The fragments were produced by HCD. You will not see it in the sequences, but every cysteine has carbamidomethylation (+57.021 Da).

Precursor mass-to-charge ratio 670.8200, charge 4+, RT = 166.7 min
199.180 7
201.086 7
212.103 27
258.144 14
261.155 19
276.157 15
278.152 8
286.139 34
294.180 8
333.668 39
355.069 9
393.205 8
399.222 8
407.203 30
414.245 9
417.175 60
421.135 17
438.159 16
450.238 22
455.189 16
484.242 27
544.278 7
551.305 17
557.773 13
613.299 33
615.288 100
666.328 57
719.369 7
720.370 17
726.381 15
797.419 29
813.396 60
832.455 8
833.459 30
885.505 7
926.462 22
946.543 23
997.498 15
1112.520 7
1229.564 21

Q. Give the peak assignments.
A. y2 at 278.152, y4 at 450.238, y5 at 613.299, y6 at 726.381, y7 at 797.419, y8 at 926.462, y9 at 997.498, y10 at 1112.520, b4 at 414.245, b5 at 551.305, b5^2+ at 276.157, b6 at 666.328, b6^2+ at 333.668, b7 at 813.396, b7^2+ at 407.203, b9^2+ at 484.242, b10^2+ at 557.773, b11 at 1229.564, b11^2+ at 615.288, internal AE at 201.086, internal PN at 212.103, internal GSI at 258.144, internal DFPG at 417.175, internal DPNQ at 455.189

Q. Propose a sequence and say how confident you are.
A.
1. RGSIHDFPGFDPNQDAEALYTAMK (99%)

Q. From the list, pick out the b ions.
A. b4, b5, b6, b7, b9, b10 and b11.